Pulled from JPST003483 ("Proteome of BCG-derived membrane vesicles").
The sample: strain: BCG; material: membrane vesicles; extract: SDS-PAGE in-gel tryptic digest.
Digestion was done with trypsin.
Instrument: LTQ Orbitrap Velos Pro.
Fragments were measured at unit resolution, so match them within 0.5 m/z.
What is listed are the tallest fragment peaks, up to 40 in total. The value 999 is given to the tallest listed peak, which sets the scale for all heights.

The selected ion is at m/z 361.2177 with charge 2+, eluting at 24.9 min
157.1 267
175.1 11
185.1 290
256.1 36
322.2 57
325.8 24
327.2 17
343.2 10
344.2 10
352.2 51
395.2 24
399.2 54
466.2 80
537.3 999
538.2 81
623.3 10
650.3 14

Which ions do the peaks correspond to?
157.1 → a2
185.1 → b2
256.1 → b3
325.8 → y6^2
327.2 → b4
352.2 → precursor-18^2
395.2 → y3
466.2 → y4
537.3 → y5
538.2 → y5 13C

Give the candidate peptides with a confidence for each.
ALAAFTK [confident]